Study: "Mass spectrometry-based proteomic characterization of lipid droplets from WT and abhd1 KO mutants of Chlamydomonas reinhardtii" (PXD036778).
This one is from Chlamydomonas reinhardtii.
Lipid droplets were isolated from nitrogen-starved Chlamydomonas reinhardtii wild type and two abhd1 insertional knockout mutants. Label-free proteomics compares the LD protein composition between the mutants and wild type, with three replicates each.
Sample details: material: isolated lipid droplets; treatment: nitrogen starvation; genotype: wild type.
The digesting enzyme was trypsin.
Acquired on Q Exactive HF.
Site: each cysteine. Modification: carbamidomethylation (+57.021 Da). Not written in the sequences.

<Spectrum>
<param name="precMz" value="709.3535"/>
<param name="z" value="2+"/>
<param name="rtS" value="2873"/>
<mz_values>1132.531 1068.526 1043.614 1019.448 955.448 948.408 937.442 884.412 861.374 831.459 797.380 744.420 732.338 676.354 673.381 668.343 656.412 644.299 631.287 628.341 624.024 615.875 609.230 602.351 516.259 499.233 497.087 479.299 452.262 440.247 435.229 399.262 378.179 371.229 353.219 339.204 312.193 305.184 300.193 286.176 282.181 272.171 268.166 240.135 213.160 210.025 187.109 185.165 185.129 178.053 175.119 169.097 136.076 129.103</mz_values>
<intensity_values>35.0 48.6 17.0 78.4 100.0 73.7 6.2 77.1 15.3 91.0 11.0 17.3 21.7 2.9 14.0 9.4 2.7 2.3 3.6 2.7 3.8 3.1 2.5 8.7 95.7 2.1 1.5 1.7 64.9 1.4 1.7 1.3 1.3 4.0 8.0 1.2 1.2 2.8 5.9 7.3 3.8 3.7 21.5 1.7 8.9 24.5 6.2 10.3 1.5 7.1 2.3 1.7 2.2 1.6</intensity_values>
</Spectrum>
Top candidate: VSVLASETDPM[+15.9949]PR
Estimated confidence: high, 99%
Modifications: oxidation on M11
Formula: C59H100N16O22S
Calculated mass: 1416.6919 Da
Share of listed intensity explained: 72%
Source protein: YdbS-like PH domain-containing protein (CHLRE_01g025350v5, A0A2K3E6F2)
Protein positions: 146-158
Organism: Chlamydomonas reinhardtii
Neutral mass: 1416.692 Da
Residues the ladder does not order: V1-S2, P10-M11
Interpreted peaks: 175.119 y1+; 272.171 y2+; 516.259 y4+; 631.287 y5+; 732.338 y6+; 861.374 y7+; 948.408 y8+; 1019.448 y9+; 1132.531 y10+; 187.109 b2+; 286.176 b3+; 399.262 b4+; 452.262 y4-CH4SO+; 499.233 y4-NH3+; 797.380 y7-CH4SO+; 884.412 y8-CH4SO+; 955.448 y9-CH4SO+; 1068.526 y10-CH4SO+; 169.097 b2-H2O+; 268.166 b3-H2O+; 282.181 internal-SVL-H2O; 300.193 internal-SVL; 371.229 internal-SVLA